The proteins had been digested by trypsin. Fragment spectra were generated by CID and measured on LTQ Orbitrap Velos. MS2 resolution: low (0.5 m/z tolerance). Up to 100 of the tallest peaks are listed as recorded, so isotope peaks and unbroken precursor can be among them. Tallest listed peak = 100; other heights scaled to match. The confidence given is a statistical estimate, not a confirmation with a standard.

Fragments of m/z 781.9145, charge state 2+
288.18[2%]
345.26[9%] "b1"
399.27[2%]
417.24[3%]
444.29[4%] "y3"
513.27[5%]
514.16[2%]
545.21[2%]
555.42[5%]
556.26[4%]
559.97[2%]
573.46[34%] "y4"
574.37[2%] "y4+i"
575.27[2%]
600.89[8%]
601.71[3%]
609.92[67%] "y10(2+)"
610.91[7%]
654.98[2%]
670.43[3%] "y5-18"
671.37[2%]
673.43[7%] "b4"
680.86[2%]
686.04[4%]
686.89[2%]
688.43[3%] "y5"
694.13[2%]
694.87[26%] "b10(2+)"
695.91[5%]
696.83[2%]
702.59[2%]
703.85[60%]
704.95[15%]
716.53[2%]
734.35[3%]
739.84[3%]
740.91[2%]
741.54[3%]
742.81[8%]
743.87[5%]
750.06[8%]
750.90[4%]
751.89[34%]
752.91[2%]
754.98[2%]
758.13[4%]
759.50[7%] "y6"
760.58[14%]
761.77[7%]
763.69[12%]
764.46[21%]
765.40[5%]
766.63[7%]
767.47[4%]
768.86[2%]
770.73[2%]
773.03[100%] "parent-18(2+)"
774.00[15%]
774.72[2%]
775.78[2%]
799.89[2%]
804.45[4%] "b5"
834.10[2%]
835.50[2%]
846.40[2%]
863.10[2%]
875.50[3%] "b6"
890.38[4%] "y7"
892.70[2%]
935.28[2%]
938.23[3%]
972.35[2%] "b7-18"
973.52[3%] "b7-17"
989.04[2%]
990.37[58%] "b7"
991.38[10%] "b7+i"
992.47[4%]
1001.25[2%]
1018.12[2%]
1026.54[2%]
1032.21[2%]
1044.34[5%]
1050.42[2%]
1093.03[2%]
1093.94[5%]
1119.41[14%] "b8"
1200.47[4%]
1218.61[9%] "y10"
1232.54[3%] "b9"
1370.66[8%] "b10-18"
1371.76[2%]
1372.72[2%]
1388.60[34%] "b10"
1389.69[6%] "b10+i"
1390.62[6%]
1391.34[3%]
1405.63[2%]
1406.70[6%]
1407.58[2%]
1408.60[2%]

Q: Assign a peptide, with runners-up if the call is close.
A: [TMT6plex]-DLSQMADELRR (0.99)

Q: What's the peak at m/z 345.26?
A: The identity of the m/z 345.26 peak is b1: the first residue (D), charge 1+.